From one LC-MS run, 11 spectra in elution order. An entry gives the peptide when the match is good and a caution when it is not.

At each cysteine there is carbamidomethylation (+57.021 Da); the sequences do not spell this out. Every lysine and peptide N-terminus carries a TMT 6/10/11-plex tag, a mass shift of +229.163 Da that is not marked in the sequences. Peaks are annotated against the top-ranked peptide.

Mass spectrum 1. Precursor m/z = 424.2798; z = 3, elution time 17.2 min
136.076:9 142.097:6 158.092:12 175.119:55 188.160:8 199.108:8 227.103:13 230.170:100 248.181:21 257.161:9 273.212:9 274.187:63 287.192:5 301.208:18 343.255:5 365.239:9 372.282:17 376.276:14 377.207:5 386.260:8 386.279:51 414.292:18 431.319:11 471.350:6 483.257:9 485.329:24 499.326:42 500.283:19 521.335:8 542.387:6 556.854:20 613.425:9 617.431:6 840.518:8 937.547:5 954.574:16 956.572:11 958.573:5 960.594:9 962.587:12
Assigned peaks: 175.12 y1 +R | 274.19 y2 +V | 500.28 y4 +PE | 301.21 b1 +A | 414.29 b2 +L | 386.28 b3++ +K | 499.33 b5++ +PE | 158.09 y1-NH3 | 257.16 y2-NH3 | 483.26 y4-NH3 | 840.52 y5-NH3 | 273.21 a1 | 199.11 internal-PE-CO | 227.10 internal-PE | 471.35 internal-LK | 230.17 cleaved tag
Possible sequences:
* ALKPEVR 0.85

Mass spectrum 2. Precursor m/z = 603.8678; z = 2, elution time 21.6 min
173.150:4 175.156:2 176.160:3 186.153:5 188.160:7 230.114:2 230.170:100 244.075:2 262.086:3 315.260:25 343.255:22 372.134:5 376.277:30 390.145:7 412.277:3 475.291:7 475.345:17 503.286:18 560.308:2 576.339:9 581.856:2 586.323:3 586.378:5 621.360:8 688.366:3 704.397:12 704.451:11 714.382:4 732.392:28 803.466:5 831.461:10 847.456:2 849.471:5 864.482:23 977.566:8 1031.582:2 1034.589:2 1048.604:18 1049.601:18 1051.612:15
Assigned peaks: nothing assigned
Possible sequences: no peptide assigned

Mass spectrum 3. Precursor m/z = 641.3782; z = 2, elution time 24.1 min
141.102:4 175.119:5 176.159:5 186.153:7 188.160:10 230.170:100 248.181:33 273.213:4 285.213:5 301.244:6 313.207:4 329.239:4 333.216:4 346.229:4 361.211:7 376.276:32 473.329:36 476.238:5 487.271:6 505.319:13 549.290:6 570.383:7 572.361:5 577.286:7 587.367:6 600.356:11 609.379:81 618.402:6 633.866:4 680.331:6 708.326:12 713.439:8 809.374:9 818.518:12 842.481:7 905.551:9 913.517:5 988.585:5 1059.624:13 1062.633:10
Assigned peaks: 376.28 y1 +K | 505.32 y2 +E | 618.40 y3 +I | 818.52 y5 +SL | 905.55 y6 +S | 487.27 b3-CH4SO | 600.36 b4-CH4SO | 713.44 b5-CH4SO | 842.48 b6-CH4SO | 609.38 parent-CH4SO++ | 230.17 cleaved tag
Possible sequences:
* M[Oxidation]SSLIEK 0.45
* M[Oxidation]SSILEK 0.45
The sequence fits with Ile and with Leu.

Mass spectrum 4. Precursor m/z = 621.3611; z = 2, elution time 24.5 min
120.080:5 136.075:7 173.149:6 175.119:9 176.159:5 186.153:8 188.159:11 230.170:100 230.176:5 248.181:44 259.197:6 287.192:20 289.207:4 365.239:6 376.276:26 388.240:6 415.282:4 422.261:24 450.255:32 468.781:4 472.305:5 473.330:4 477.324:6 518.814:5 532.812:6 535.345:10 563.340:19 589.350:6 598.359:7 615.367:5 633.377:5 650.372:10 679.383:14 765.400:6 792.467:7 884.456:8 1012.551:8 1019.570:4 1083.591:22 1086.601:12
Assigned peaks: 376.28 y1 +K | 477.32 y2 +T | 679.38 y4 +SD | 563.34 b3 +LYG | 650.37 b4 +S | 765.40 b5 +D | 535.35 a3 | 136.08 imm Y | 230.17 cleaved tag
Possible sequences:
* LYGSDTK 0.40

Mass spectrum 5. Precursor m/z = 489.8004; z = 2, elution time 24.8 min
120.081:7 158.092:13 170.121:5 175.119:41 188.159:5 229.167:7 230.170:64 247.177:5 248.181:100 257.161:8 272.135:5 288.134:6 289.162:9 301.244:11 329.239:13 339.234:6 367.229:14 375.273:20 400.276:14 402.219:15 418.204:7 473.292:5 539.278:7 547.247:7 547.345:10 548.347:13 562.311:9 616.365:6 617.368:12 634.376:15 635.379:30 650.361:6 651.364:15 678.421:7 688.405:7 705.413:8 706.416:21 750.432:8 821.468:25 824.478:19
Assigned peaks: 175.12 y1 +R | 650.36 y6 | 329.24 b1 +V | 400.28 b2 +A | 547.35 b3 +F | 634.38 b4 +S | 705.41 b5 +A | 158.09 y1-NH3 | 257.16 y2-NH3 | 616.37 b4-H2O | 301.24 a1 | 120.08 imm F | 230.17 cleaved tag
Possible sequences:
* VAFSAVR 0.80
* VAFSVAR 0.05
Another sequence also explains some of the peaks.

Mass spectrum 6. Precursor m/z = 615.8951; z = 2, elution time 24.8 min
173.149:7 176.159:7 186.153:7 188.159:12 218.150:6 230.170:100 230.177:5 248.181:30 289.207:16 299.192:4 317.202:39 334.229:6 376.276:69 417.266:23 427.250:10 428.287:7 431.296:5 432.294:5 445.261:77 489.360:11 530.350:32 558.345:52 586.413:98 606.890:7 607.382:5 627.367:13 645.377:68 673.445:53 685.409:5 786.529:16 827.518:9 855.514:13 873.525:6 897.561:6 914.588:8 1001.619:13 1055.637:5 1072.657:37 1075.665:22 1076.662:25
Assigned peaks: 376.28 y1 +K | 489.36 y2 +I | 586.41 y3 +P | 673.45 y4 +S | 786.53 y5 +L | 914.59 y6 +Q | 317.20 b1 +S | 445.26 b2 +Q | 558.35 b3 +L | 645.38 b4 +S | 855.51 b6 +PI | 897.56 y6-NH3 | 427.25 b2-H2O | 627.37 b4-H2O | 289.21 a1 | 417.27 a2 | 530.35 a3 | 827.52 a6 | 606.89 parent-H2O++ | 607.38 parent-NH3++ | 230.17 cleaved tag
Possible sequences:
* SQLSPIK 0.95

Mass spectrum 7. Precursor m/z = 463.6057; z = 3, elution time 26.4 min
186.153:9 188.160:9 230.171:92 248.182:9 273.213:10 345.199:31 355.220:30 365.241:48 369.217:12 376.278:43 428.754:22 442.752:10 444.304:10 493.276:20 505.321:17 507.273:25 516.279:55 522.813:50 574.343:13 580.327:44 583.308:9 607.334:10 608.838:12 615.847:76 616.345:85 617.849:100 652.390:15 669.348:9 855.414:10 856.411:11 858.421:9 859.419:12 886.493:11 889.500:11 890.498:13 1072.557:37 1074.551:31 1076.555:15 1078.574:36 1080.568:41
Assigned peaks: 376.28 y1 +K | 505.32 y2 +E | 652.39 y3 +F | 522.81 y6++ +VHR | 345.20 b1 +D | 369.22 b4++ +VHR | 442.75 b5++ +F | 507.27 b6++ +E | 230.17 cleaved tag
Possible sequences:
* DVHRFEK 0.65

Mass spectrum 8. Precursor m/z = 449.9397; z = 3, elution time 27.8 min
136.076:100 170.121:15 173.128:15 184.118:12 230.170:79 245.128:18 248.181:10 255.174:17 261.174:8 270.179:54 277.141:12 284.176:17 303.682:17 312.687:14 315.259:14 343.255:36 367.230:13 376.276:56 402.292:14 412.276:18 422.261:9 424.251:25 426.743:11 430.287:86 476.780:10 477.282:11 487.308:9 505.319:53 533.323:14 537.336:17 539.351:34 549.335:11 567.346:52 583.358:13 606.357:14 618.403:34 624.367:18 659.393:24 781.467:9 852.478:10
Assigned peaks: 376.28 y1 +K | 505.32 y2 +E | 618.40 y3 +L | 781.47 y4 +Y | 343.26 b1 +L | 430.29 b2 +S | 567.35 b3 +H | 284.18 b3++ | 487.31 y2-H2O | 412.28 b2-H2O | 549.34 b3-H2O | 315.26 a1 | 402.29 a2 | 539.35 a3 | 136.08 imm Y | 230.17 cleaved tag
Possible sequences:
* LSHYLEK 0.90

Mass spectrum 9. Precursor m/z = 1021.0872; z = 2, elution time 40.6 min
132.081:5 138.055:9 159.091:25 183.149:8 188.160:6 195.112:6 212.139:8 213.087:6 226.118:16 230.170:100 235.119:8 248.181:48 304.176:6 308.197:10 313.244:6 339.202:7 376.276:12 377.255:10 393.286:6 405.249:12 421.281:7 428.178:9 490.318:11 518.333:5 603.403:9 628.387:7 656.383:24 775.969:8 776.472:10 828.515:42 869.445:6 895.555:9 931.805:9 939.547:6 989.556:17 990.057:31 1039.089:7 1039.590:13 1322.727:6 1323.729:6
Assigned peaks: 376.28 y1 +K | 490.32 y2 +N | 603.40 y3 +I | 1323.73 b8 | 159.09 imm W | 230.17 cleaved tag
Possible sequences:
* LRWTFNLYDINK 0.60

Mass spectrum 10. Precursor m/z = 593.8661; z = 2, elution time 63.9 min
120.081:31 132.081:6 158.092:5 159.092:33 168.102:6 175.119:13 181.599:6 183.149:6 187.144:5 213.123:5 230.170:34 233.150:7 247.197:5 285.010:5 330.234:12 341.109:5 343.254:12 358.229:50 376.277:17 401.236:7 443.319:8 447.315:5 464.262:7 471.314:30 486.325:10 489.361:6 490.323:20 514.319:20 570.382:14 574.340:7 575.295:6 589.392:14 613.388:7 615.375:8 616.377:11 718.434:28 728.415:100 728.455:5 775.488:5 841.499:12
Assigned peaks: 233.15 y2 +TL | 574.34 y5 +DLI | 401.24 b2 +GN | 514.32 b3 +L | 613.39 b4 +V | 728.42 b5 +D | 841.50 b6 +L | 486.33 a3 | 230.17 cleaved tag
Possible sequences:
* GNLVDLITL 0.75

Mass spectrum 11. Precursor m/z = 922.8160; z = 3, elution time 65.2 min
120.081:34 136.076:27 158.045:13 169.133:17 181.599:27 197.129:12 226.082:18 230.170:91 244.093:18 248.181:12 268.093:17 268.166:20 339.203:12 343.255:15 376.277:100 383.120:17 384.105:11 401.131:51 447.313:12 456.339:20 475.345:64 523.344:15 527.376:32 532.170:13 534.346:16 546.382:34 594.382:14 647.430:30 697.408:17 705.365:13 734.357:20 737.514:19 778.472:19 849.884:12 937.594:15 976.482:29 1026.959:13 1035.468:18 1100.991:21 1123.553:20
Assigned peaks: 376.28 y1 +K | 447.31 y2 +A | 534.35 y3 +S | 697.41 y4 +Y | 734.36 b4 | 976.48 b6 +LE | 1123.55 b7 +F | 120.08 imm F | 136.08 imm Y | 230.17 cleaved tag
Possible sequences:
* YPEDLEFVYETVQNIYSAK 0.90

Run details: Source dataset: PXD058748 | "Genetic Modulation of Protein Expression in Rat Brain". Source species: Rattus norvegicus. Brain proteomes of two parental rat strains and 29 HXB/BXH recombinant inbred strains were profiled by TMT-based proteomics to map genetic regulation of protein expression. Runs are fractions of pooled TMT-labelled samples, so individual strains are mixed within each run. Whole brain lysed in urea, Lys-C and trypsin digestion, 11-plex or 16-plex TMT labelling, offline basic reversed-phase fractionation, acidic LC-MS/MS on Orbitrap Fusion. Recorded for this sample: material: whole brain. Cleaved with trypsin. Which instrument and fragmentation? Orbitrap Fusion and HCD.